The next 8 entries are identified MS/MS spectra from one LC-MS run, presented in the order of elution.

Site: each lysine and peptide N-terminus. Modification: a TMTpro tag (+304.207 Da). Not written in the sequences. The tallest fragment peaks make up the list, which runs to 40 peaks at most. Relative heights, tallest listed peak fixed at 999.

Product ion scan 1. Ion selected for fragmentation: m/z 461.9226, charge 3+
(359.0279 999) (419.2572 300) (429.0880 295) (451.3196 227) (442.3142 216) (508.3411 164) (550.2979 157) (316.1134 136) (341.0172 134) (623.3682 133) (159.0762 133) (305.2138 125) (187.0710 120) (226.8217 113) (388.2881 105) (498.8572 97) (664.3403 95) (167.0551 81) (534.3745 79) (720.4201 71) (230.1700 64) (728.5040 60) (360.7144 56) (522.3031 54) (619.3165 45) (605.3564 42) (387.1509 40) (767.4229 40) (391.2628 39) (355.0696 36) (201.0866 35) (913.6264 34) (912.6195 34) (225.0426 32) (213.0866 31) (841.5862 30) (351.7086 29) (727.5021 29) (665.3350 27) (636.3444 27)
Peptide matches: {"NMNPDGK": "almost certain"}
Elemental formula: C46[13C]14H100N12[15N]4O18S; Precursor neutral mass: 1382.746 Da
Fragment assignments: 451.3196 -> y1; 508.3411 -> y2; 623.3682 -> y3; 720.4201 -> y4; 360.7144 -> y4 2+; 419.2572 -> b1; 550.2979 -> b2; 664.3403 -> b3; 605.3564 -> y3-H2O; 351.7086 -> y4-H2O 2+; 391.2628 -> a1; 522.3031 -> a2; 636.3444 -> a3; 305.2138 -> tag ion

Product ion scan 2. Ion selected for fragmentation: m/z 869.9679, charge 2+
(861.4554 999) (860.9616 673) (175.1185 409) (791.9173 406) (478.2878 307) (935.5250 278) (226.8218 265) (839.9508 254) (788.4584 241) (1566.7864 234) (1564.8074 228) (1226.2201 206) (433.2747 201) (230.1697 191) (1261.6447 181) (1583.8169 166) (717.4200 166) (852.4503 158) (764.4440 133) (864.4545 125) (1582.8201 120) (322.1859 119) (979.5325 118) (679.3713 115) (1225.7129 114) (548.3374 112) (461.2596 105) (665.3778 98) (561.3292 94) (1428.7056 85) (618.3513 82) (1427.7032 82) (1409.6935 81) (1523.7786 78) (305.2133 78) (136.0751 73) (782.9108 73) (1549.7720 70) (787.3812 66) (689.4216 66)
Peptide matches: {"QQGVAFPNDFRR": "almost certain"}
Elemental formula: C71[13C]7H120N22[15N]2O21; Precursor neutral mass: 1737.921 Da
Fragment assignments: 175.1185 -> y1; 478.2878 -> y3; 433.2747 -> b1; 561.3292 -> b2; 618.3513 -> b3; 717.4200 -> b4; 788.4584 -> b5; 935.5250 -> b6; 1261.6447 -> b9; 1564.8074 -> b11; 782.9108 -> b11 2+; 461.2596 -> y3-NH3; 787.3812 -> y6-NH3; 689.4216 -> a4; 860.9616 -> p-H2O 2+; 861.4554 -> p-NH3 2+; 305.2133 -> tag ion

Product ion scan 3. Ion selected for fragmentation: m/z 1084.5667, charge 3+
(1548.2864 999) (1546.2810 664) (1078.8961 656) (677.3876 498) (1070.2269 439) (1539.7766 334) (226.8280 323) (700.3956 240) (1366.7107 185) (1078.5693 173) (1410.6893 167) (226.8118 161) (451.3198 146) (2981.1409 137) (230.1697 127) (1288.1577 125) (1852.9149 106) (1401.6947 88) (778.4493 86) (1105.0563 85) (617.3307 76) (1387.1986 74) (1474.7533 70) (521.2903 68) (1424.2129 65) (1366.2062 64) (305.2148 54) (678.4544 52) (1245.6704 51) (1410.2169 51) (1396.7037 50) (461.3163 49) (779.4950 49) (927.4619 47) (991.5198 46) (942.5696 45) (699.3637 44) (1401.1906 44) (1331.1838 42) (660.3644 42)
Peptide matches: {"RTDAQNTAAYIGNGDRAETYTGGLK": "highly likely"}
Elemental formula: C126[13C]14H225N37[15N]4O47; Precursor neutral mass: 3250.678 Da
Fragment assignments: 451.3198 -> y1; 678.4544 -> y4; 779.4950 -> y5; 942.5696 -> y6; 700.3956 -> y10 2+; 1288.1577 -> y22 2+; 461.3163 -> b1; 677.3876 -> b3; 617.3307 -> b9 2+; 1396.7037 -> b10; 1852.9149 -> b15; 1105.0563 -> b18 2+; 1401.1906 -> b24 2+; 1387.1986 -> y24-H2O 2+; 660.3644 -> b3-NH3; 1078.5693 -> p-H2O 3+; 1078.8961 -> p-NH3 3+; 305.2148 -> tag ion; 1401.6947 -> b24 2+ iso1

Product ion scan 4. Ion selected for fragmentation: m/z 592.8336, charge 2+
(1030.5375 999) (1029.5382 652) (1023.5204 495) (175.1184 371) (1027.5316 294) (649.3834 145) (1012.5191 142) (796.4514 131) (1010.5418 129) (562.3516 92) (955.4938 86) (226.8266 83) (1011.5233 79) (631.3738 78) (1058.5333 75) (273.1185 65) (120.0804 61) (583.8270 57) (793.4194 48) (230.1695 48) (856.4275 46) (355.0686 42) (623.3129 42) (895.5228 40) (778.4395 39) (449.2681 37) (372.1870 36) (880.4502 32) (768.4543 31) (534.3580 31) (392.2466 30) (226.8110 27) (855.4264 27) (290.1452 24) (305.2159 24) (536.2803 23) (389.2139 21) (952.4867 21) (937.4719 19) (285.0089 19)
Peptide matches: {"SGISFVDR": "almost certain"}
Elemental formula: C46[13C]7H86N12[15N]2O16; Precursor neutral mass: 1183.653 Da
Fragment assignments: 175.1184 -> y1; 290.1452 -> y2; 389.2139 -> y3; 536.2803 -> y4; 623.3129 -> y5; 793.4194 -> y7; 392.2466 -> b1; 449.2681 -> b2; 562.3516 -> b3; 649.3834 -> b4; 796.4514 -> b5; 895.5228 -> b6; 1010.5418 -> b7; 273.1185 -> y2-NH3; 372.1870 -> y3-NH3; 631.3738 -> b4-H2O; 778.4395 -> b5-H2O; 534.3580 -> a3; 768.4543 -> a5; 583.8270 -> p-H2O 2+; 120.0804 -> immonium F; 305.2159 -> tag ion

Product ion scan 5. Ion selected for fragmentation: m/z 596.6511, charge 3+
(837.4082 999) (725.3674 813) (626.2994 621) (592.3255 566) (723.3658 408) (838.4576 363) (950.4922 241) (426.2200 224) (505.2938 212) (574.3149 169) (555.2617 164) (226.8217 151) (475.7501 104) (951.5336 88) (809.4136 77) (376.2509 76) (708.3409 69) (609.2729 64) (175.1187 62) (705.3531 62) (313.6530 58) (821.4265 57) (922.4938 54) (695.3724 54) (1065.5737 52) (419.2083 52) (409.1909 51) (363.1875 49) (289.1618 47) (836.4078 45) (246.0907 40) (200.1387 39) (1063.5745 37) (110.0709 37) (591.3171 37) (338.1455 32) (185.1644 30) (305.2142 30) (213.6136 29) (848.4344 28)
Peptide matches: {"AESMNLLVAEHNR": "almost certain"}
Elemental formula: C69[13C]7H127N21[15N]2O24S; Precursor neutral mass: 1786.931 Da
Fragment assignments: 175.1187 -> y1; 289.1618 -> y2; 426.2200 -> y3; 213.6136 -> y3 2+; 555.2617 -> y4; 626.2994 -> y5; 313.6530 -> y5 2+; 725.3674 -> y6; 363.1875 -> y6 2+; 838.4576 -> y7; 951.5336 -> y8; 1065.5737 -> y9; 376.2509 -> b1; 505.2938 -> b2; 592.3255 -> b3; 723.3658 -> b4; 837.4082 -> b5; 950.4922 -> b6; 1063.5745 -> b7; 409.1909 -> y3-NH3; 609.2729 -> y5-NH3; 708.3409 -> y6-NH3; 821.4265 -> y7-NH3; 574.3149 -> b3-H2O; 705.3531 -> b4-H2O; 695.3724 -> a4; 809.4136 -> a5; 922.4938 -> a6; 246.0907 -> int MN; 338.1455 -> int AEH; 110.0709 -> immonium H; 305.2142 -> tag ion

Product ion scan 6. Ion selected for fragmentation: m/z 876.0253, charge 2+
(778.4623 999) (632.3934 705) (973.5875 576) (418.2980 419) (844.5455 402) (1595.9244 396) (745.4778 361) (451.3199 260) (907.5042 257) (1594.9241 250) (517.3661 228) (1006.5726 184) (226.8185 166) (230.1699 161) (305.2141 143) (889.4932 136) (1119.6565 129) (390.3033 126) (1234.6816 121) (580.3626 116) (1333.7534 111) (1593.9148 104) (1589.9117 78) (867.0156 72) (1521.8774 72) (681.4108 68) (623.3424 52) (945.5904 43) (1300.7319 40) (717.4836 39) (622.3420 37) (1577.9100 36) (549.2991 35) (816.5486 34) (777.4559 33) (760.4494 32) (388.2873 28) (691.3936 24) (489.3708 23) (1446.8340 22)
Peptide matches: {"LVDIVEPTEK": "almost certain"}
Elemental formula: C67[13C]14H137N13[15N]4O24; Precursor neutral mass: 1750.036 Da
Fragment assignments: 451.3199 -> y1; 580.3626 -> y2; 681.4108 -> y3; 778.4623 -> y4; 907.5042 -> y5; 1006.5726 -> y6; 1119.6565 -> y7; 1234.6816 -> y8; 1333.7534 -> y9; 418.2980 -> b1; 517.3661 -> b2; 632.3934 -> b3; 745.4778 -> b4; 844.5455 -> b5; 973.5875 -> b6; 1300.7319 -> b9; 760.4494 -> y4-H2O; 889.4932 -> y5-H2O; 390.3033 -> a1; 489.3708 -> a2; 717.4836 -> a4; 816.5486 -> a5; 945.5904 -> a6; 867.0156 -> p-H2O 2+; 305.2141 -> tag ion

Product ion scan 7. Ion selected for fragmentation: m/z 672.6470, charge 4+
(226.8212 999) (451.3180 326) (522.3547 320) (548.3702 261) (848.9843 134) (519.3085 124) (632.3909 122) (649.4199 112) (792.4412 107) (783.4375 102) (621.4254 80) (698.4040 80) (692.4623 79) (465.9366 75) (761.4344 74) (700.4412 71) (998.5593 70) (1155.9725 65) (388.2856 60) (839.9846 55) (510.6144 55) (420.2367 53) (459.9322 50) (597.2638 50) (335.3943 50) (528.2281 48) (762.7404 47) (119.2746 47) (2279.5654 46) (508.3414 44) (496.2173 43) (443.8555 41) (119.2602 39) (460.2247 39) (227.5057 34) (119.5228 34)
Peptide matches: {"DVIESDKSTLLGEAVAK": "almost certain"}
Elemental formula: C100[13C]21H206N22[15N]6O38; Precursor neutral mass: 2686.559 Da
Fragment assignments: 451.3180 -> y1; 522.3547 -> y2; 621.4254 -> y3; 692.4623 -> y4; 420.2367 -> b1; 519.3085 -> b2; 632.3909 -> b3; 761.4344 -> b4; 698.4040 -> b7 2+; 792.4412 -> b9 2+; 848.9843 -> b10 2+; 998.5593 -> b13 2+; 783.4375 -> b9-H2O 2+; 839.9846 -> b10-H2O 2+

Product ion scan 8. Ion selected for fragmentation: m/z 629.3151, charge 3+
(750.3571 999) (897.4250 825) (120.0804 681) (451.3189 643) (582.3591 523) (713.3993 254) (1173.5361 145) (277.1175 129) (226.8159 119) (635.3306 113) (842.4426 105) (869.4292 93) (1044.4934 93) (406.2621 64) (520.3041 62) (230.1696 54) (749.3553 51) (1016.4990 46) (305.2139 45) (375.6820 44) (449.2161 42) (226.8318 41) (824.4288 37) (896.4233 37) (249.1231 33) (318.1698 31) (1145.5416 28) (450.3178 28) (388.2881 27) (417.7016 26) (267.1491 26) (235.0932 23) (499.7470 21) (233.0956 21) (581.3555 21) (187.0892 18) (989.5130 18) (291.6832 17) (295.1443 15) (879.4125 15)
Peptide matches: {"TNDDFFEMMK": "almost certain"}
Elemental formula: C71[13C]14H130N14[15N]4O25S2; Precursor neutral mass: 1884.923 Da
Fragment assignments: 451.3189 -> y1; 582.3591 -> y2; 291.6832 -> y2 2+; 713.3993 -> y3; 842.4426 -> y4; 989.5130 -> y5; 406.2621 -> b1; 520.3041 -> b2; 635.3306 -> b3; 750.3571 -> b4; 897.4250 -> b5; 1044.4934 -> b6; 1173.5361 -> b7; 824.4288 -> y4-H2O; 879.4125 -> b5-H2O; 869.4292 -> a5; 1016.4990 -> a6; 1145.5416 -> a7; 249.1231 -> int FE-CO; 267.1491 -> int FF-CO; 277.1175 -> int FE; 295.1443 -> int FF; 120.0804 -> immonium F; 305.2139 -> tag ion

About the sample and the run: The digest was prepared with trypsin. Acquisition instrument: Orbitrap Fusion Lumos.